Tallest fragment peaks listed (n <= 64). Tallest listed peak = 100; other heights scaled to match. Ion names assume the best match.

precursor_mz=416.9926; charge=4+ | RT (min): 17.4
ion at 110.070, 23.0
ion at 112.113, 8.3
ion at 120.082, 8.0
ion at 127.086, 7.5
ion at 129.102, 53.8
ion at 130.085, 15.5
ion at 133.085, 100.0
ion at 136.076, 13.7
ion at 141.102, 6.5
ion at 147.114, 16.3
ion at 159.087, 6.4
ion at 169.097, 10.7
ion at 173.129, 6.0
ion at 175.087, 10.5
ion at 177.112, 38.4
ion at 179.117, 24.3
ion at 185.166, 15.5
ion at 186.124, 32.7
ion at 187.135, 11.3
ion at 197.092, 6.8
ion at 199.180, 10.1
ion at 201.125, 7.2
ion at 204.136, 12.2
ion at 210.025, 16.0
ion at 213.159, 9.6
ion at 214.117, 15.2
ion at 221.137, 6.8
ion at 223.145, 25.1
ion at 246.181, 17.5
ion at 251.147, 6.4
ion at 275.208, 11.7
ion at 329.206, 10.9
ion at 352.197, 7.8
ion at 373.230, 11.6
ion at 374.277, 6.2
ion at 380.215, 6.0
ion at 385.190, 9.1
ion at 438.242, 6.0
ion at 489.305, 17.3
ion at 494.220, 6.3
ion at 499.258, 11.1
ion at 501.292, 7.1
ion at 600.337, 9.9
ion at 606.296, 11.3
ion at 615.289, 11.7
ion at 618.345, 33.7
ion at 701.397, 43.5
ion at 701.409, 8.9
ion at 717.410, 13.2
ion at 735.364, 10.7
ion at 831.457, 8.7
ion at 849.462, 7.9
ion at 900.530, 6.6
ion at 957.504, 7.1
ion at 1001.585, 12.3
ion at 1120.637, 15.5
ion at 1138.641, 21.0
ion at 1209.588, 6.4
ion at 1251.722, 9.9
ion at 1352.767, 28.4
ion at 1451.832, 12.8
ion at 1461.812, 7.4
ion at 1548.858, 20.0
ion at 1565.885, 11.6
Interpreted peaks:
mz,ion
110.070,immonium H
129.102,y1-H2O
130.085,y1-NH3
147.114,y1
186.124,a2
197.092,b2-NH3
204.136,y2
214.117,b2
352.197,int TIH
380.215,y11(3+)
385.190,int PGMV
438.242,int HTAK
501.292,y10(2+)
701.397,y7
717.410,y14-H2O(2+)
900.530,y9
1001.585,y10
1120.637,y11-H2O
1138.641,y11
1251.722,y12
1352.767,y13
1451.832,y14
1461.812,b14
1548.858,y15-NH3
1565.885,y15
Top hit: VNVTIHTAKPGMVIGK
Assignment confidence: confident, 99%
Alternatives: -
Modifications: none
Chemical formula: C74H129N21O20S
Theoretical neutral mass: 1663.9443 Da
Intensity explained: 43%
Bonds covered: 10 of 15
Protein: Small ribosomal subunit protein uS3 (rpsC, Q6HPQ2)
Protein positions: 63-78
Observed mass: 1663.941 Da
Order not fixed by the main ion series: A8-K9, P10-I14

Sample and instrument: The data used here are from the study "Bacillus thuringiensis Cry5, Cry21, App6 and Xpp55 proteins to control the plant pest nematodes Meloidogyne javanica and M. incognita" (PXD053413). The sample was prepared from Bacillus thuringiensis. Enzyme: trypsin. Acquisition instrument: TripleTOF 6600.